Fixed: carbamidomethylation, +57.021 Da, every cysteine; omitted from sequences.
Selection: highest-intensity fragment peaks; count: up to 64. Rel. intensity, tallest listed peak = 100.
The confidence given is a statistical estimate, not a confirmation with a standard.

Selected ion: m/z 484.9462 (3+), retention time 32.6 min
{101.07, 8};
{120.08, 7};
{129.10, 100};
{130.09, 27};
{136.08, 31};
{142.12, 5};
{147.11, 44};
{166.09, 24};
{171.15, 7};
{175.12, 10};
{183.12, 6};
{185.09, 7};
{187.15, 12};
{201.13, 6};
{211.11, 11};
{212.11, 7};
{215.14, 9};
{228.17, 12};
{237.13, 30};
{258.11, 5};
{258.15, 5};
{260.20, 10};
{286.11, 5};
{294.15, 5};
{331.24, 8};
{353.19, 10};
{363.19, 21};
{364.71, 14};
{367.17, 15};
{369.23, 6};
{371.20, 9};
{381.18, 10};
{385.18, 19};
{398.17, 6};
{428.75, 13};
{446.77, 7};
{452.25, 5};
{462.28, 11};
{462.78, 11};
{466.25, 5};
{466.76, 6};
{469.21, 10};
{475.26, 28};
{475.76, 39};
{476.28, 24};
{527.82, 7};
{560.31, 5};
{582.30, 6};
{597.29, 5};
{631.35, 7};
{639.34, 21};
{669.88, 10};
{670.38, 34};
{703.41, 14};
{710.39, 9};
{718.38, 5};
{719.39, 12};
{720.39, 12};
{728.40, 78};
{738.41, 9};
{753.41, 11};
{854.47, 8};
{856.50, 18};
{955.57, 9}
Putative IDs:
1) IN[Ammonia-loss]STVVKPANDAIK 75%
What each peak is:
- y(1)-H2O, 129.10
- y(1)-NH3, 130.09
- y(1), 147.11
- a(2), 183.12
- b(2), 211.11
- y(2), 260.20
- internal N[Ammonia-loss]ST, 286.11
- y(3), 331.24
- y(7)++, 364.71
- b(4)-H2O, 381.18
- internal N[Ammonia-loss]STV, 385.18
- internal PAND, 398.17
- y(8)++, 428.75
- internal PANDA, 469.21
- y(10)++, 527.82
- y(5), 560.31
- internal PANDAI, 582.30
- y(6), 631.35
- y(13)++, 670.38
- y(7)-H2O, 710.39
- y(7), 728.40
- y(8), 856.50
- y(9), 955.57

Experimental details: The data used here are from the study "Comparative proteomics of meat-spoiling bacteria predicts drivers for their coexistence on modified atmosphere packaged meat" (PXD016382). Experimental condition: material: bacterial cells; medium: meat simulation medium; time: exponential growth phase. Digestion protease: trypsin. The mass spectrometer used was Q Exactive HF-X, with HCD as the fragmentation method.